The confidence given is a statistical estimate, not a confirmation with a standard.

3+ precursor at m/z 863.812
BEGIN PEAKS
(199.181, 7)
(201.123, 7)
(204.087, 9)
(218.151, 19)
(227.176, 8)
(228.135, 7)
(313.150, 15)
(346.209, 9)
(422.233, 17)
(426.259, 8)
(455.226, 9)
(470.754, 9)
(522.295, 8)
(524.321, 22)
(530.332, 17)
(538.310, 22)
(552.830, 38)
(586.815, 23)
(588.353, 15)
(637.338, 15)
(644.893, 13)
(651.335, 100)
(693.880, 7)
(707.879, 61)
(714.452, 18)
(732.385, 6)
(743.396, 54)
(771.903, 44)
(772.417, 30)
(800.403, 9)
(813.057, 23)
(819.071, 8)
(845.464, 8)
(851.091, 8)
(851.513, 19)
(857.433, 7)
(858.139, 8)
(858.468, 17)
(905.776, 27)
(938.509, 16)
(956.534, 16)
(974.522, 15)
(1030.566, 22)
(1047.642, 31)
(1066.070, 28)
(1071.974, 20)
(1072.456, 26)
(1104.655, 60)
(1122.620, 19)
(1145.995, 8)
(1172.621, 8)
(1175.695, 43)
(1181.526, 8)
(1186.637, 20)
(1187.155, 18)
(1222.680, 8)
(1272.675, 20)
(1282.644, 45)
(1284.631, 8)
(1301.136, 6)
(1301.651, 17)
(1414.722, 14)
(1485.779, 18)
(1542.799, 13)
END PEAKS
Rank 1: HRLVHEALSEELAGPVHALAIQAK
Assignment confidence: almost certain
Intensity explained: 69%
From protein: BolA-like protein 1 (Bola1, Q9D8S9)
Protein positions: 86-109
Taxon: Mus musculus
Measured neutral mass: 2588.414 Da
Fragment ions:
ion	m/z
y2-NH3	201.123
y2	218.151
y3	346.209
b7 2+	422.233
y8 2+	426.259
b9 2+	522.295
y10 2+	524.321
y5	530.332
y11 2+	552.830
b10 2+	586.815
y12 2+	588.353
y13 2+	644.893
b11 2+	651.335
b12 2+	707.879
y7	714.452
b13 2+	743.396
b14 2+	771.903
b6	772.417
y8	851.513
parent-NH3 3+	858.139
parent-NH3 3+ M+1	858.468
b17 2+	938.509
b8	956.534
b19 2+	1030.566
y10	1047.642
b20 2+	1066.070
y11	1104.655
b21 2+	1122.620
b10	1172.621
y12	1175.695
b22 2+	1186.637
b11-NH3	1284.631
b11	1301.651
b13	1485.779
b14	1542.799

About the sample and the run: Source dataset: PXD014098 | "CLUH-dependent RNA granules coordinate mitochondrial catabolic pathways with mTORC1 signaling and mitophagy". The sample under study is from Mus musculus. Sample conditions: material: primary hepatocytes; genotype: liver-specific Cluh knockout. The peptides result from digestion with trypsin. Recorded with HCD fragmentation (instrument: Q Exactive).